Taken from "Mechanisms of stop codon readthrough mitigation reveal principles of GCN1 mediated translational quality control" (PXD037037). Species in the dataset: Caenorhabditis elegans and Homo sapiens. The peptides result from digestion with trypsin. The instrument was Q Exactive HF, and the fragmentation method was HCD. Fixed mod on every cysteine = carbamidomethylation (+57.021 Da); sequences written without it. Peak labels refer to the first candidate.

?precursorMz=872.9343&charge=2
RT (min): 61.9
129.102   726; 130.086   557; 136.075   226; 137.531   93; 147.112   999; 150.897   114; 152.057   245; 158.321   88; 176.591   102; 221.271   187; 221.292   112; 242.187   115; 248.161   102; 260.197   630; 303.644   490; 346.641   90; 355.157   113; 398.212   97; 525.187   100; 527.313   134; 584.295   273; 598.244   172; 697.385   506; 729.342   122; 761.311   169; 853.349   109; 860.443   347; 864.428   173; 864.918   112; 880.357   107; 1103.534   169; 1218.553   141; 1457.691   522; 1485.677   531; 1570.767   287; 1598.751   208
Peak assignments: 147.112: y1 +K, 260.197: y2 +I, 527.313: y5 +N(-17.03)GI, 584.295: b5, 697.385: b6 +I, 860.443: b7 +Y, 1103.534: b9 +NE, 1218.553: b10 +D, 1485.677: b13 +N(-17.03)GI, 1598.751: b14 +I, 129.102: y1-H2O, 130.086: y1-NH3, 242.187: y2-H2O, 1570.767: y14-H2O, 864.428: parent-NH3++, 136.075: imm(Y)
Candidates, best first: {"RGPCIIYNEDN(-17.03)GIIK": 0.70, "other": 0.30}
Precursor neutral mass: 1743.854 Da